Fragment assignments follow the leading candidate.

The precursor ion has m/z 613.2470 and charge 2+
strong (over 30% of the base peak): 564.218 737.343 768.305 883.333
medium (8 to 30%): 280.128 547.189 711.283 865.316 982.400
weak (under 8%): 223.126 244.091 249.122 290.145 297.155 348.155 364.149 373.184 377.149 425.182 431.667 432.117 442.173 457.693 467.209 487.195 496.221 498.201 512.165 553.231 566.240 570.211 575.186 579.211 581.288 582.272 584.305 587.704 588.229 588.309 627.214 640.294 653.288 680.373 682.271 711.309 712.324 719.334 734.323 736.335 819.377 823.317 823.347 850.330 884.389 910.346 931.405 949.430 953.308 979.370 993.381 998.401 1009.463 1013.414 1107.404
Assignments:
290.145	y2 +DR
564.218	y4 +NC[Carbamidomethyl]
711.283	y5 +F
768.305	y6 +G
883.333	y7 +D
442.173	y7 2+
982.400	y8 +V
244.091	b2 +EN
547.189	y4-NH3
865.316	y7-H2O
Match: ENVDGFNC[Carbamidomethyl]DR
How sure: very strong
Next best: none in contention
Chemical formula: C48H72N16O20S | Explained intensity: 52% | Backbone bonds with an ion: 6 of 9 | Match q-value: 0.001

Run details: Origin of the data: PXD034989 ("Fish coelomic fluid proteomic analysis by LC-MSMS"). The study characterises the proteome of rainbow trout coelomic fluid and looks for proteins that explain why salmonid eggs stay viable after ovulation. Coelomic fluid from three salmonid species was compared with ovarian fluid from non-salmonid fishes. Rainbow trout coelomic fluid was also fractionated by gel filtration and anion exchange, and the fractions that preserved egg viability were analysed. Protease for the digest: trypsin. Data acquired on timsTOF Pro.